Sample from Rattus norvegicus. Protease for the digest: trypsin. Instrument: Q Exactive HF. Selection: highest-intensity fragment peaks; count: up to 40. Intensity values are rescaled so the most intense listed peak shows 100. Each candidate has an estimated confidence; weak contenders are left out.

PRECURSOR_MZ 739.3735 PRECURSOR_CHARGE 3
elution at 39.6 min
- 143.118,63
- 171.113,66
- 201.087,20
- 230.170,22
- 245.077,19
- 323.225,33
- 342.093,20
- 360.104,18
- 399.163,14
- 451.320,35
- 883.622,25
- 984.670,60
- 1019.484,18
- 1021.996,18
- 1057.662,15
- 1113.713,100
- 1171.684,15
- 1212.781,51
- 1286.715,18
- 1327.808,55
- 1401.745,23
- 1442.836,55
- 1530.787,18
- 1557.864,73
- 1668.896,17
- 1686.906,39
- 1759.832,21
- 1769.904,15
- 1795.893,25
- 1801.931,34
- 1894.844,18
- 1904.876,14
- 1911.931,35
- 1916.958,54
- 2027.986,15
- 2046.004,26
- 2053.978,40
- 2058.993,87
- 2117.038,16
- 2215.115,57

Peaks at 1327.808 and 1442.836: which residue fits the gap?
A residue mass of 115.027, that of aspartate (D), matches the observed gap of 115.028.

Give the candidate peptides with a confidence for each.
VAEDDEDDDVETK[+304.2071]K[+304.2071], 99%

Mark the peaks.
[(143.118, "a2"), (171.113, "b2"), (201.087, "internal-AE"), (245.077, "internal-ED"), (342.093, "internal-EDD-H2O"), (360.104, "internal-EDD"), (451.320, "y1"), (883.622, "y2"), (984.670, "y3"), (1113.713, "y4"), (1212.781, "y5"), (1327.808, "y6"), (1442.836, "y7"), (1557.864, "y8"), (1668.896, "y9-H2O"), (1686.906, "y9"), (1801.931, "y10"), (1916.958, "y11"), (2027.986, "y12-H2O"), (2046.004, "y12"), (2117.038, "y13")]